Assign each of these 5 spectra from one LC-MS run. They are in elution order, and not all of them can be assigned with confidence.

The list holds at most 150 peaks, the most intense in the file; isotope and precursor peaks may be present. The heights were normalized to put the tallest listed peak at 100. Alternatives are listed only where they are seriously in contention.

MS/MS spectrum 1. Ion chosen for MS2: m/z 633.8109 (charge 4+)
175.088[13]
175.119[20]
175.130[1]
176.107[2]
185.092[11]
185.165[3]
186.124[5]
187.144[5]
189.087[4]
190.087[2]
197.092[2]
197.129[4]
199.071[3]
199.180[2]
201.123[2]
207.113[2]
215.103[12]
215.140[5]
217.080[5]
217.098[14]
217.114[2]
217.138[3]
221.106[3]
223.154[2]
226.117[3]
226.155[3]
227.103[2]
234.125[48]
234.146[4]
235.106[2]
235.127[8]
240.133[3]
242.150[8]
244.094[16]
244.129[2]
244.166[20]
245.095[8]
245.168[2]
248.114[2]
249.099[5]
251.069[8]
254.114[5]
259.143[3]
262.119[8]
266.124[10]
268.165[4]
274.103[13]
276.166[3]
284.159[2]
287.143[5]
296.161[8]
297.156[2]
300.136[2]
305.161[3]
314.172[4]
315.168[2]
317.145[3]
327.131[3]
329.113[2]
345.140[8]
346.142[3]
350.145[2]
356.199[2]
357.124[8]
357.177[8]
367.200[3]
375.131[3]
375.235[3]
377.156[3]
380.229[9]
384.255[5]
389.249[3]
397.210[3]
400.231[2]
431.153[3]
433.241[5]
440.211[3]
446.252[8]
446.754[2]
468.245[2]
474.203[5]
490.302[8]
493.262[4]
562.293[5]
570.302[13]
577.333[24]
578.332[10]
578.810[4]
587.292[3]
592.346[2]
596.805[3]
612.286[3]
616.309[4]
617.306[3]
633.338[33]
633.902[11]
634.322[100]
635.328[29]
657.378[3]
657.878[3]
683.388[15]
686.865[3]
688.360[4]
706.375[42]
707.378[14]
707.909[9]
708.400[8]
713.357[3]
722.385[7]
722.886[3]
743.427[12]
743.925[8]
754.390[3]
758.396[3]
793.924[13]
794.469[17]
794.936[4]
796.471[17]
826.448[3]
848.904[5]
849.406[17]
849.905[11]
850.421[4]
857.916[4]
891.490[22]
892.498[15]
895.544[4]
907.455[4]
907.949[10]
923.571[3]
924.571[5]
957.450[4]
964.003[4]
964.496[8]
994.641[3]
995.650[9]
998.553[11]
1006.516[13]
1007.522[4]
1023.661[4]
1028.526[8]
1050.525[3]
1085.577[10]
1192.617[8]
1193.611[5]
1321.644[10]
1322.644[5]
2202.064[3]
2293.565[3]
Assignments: 175.119 y1 +R; 276.166 y2 +T; 389.249 y3 +I; 490.302 y4 +T; 577.333 y5 +S; 706.375 y6 +E; 891.490 y8 +GK; 446.252 y8^2; 1006.516 y9 +D; 1192.617 y10 +W; 596.805 y10^2; 1321.644 y11 +E; 857.916 y14^2 +QHQ; 907.455 y15^2 +V; 964.003 y16^2 +L; 262.119 b2 +NF; 259.143 y2-17; 186.124 y3-18^2; 688.360 y6-18; 848.904 y14-18^2; 849.406 y14-17^2; 234.125 a2; 242.150 int. GAL; 244.094 int. DGA; 274.103 int. TDG; 297.156 int. GKE-18; 315.168 int. GKE; 345.140 int. TDGA; 357.177 int. DGAL; 235.127 a2 iso1; 346.142 int. TDGA iso1; 446.754 y8^2 iso1; 578.332 y5 iso1; 707.378 y6 iso1; 849.905 y14-17^2 iso1; 892.498 y8 iso1; 1007.522 y9 iso1; 1193.611 y10 iso1; 1322.644 y11 iso1
Call: NFTDGALVQHQEWDGKESTITR, probability 0.99

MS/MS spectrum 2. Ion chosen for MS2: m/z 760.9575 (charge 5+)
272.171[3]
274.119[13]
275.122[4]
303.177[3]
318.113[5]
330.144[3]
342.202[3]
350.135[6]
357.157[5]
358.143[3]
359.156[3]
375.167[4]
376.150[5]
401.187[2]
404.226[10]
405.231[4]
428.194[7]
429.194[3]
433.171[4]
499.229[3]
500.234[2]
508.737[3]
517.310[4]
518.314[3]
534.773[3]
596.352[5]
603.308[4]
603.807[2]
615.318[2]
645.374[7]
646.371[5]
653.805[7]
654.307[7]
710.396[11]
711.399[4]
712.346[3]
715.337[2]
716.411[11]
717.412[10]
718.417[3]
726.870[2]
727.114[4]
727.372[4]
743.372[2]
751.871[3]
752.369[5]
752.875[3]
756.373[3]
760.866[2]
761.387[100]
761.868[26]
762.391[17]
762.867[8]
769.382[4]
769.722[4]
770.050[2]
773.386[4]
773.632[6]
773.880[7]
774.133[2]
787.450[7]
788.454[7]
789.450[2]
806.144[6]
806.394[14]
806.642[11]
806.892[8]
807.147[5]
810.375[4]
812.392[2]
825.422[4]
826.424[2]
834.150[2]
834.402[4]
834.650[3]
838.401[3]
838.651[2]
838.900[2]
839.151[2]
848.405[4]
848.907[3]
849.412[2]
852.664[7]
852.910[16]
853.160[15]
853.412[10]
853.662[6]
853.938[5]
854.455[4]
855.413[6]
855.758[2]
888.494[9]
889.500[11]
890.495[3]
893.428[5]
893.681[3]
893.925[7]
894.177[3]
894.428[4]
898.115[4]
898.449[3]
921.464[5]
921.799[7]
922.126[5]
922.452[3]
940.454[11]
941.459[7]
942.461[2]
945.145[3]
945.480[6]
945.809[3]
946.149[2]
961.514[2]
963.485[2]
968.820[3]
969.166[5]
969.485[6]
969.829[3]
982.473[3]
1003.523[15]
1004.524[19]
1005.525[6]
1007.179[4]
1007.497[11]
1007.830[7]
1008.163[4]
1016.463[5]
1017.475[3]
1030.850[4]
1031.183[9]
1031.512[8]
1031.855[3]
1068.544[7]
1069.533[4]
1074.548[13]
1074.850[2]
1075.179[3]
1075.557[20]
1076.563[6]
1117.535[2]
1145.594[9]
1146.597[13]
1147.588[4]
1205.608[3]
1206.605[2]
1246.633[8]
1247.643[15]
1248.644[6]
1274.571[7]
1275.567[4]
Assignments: 303.177 y2 +QR; 404.226 y3 +T; 517.310 y4 +I; 645.374 y5 +Q; 716.411 y6 +A; 787.450 y7 +A; 888.494 y8 +T; 1003.523 y9 +D; 1074.548 y10 +A; 1145.594 y11 +A; 1246.633 y12 +T; 615.318 y12-17^2; 751.871 y14-17^2; 405.231 y3 iso1; 518.314 y4 iso1; 717.412 y6 iso1; 718.417 y6 iso2; 752.369 y14-17^2 iso1; 752.875 y14-17^2 iso2; 1146.597 y11 iso1
Call: HDQYAYDGKDYIALN(+0.98)EDLRSWTAADTAAQITQR, probability 0.35; else HDQYAYDGKDYIALNEDLRSWTAADTAAQITQR with an M+1 precursor, probability 0.35; else HDQ(+0.98)YAYDGKDYIALNEDLRSWTAADTAAQITQR, probability 0.20

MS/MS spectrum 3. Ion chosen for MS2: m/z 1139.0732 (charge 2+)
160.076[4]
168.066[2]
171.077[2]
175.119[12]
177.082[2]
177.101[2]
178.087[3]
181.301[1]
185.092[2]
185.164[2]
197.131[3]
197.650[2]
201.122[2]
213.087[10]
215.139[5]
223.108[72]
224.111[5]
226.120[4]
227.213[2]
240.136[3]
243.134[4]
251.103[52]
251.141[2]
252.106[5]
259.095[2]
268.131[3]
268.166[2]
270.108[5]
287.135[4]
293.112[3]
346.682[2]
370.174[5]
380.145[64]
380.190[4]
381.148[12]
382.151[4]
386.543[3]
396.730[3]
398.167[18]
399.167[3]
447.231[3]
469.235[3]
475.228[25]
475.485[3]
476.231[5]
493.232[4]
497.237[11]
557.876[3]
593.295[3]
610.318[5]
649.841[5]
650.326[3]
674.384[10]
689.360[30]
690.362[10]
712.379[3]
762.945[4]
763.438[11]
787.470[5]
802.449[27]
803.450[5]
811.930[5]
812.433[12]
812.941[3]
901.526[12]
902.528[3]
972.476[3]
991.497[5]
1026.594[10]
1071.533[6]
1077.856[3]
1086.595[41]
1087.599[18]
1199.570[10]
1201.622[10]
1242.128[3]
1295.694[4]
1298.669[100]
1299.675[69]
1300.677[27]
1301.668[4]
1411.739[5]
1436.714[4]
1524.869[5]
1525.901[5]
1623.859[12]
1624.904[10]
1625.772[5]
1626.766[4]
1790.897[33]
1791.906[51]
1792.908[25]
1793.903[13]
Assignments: 175.119 y1 +R; 475.228 y4 +GNE; 689.360 y6 +TI; 802.449 y7 +I; 1086.595 y10 +GQV; 1201.622 y11 +D; 1298.669 y12 +P; 649.841 y12^2; 1790.897 y16; 287.135 y2-17; 270.108 int. PDG; 380.145 int. SYE; 398.167 int. PDGQ; 493.232 int. SYEL; 497.237 int. PDGQV; 610.318 int. PDGQVI; 381.148 int. SYE iso1; 382.151 int. SYE iso2; 399.167 int. PDGQ iso1; 476.231 y4 iso1; 690.362 y6 iso1; 803.450 y7 iso1; 1087.599 y10 iso1; 1299.675 y12 iso1; 1300.677 y12 iso2; 1791.906 y16 iso1; 1792.908 y16 iso2; 1793.903 y16 iso3
Call: (+43.01)-SVEKSYELPDGQVITIGNER, probability 0.98

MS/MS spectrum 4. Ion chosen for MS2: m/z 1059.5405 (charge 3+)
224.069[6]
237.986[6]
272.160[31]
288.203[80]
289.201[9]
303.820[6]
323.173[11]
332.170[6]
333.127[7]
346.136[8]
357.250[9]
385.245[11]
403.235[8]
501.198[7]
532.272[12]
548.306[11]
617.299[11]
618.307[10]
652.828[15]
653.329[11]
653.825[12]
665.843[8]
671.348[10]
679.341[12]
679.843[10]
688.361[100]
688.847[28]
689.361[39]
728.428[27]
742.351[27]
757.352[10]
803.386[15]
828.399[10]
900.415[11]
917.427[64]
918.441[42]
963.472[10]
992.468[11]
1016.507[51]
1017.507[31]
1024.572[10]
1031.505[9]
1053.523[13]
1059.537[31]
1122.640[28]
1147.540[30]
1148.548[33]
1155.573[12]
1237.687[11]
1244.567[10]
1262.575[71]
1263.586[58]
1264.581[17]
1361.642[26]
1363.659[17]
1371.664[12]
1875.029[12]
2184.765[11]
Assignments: 288.203 y2 +LR; 403.235 y3 +D; 532.272 y4 +E; 688.361 y6 +GV; 803.386 y7 +D; 917.427 y8 +N; 1016.507 y9 +V; 1147.540 y10 +M; 1262.575 y11 +D; 1361.642 y12 +V; 671.348 y6-17; 900.415 y8-17; 1244.567 y11-18; 992.468 y18-18^2; 1053.523 precursor-17^3; 272.160 int. TLG; 385.245 int. TLGL; 689.361 y6 iso1; 1017.507 y9 iso1; 1148.548 y10 iso1; 1263.586 y11 iso1; 1264.581 y11 iso2
Call: LGRTLGLYGKDQQEAALVDMVNDGVEDLR with an M+1 precursor, probability 0.50; else LGRTLGLYGKDQQ(+0.98)EAALVDMVNDGVEDLR, probability 0.20; else LGRTLGLYGKDQ(+0.98)QEAALVDMVNDGVEDLR, probability 0.20

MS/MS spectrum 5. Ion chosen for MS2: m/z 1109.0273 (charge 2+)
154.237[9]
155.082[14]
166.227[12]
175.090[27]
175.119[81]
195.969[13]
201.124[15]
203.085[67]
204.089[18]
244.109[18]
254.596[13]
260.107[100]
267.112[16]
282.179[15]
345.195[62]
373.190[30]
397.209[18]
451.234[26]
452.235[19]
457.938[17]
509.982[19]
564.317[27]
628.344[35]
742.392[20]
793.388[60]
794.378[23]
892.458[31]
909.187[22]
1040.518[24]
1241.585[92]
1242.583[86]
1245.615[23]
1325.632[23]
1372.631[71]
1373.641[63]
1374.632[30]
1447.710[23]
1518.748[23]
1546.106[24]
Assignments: 175.119 y1 +R; 451.234 y3 +FE; 564.317 y4 +I; 793.388 y6 +ND; 892.458 y7 +V; 1241.585 y10 +N(+0.98)SF; 1372.631 y11 +M; 1325.632 b13; 260.107 int. AMG; 373.190 int. AMGI; 1242.583 y10 iso1; 1373.641 y11 iso1
Call: GISSKAMGIMN(+0.98)SFVNDIFER, probability 0.85

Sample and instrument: This one is from Homo sapiens. The sample: material: colon mucosa biopsy; clinical group: rheumatoid arthritis, gastrointestinal healthy; method: label-free LC-MS/MS, Q Exactive Plus, positive DDA. Dissociation method: HCD.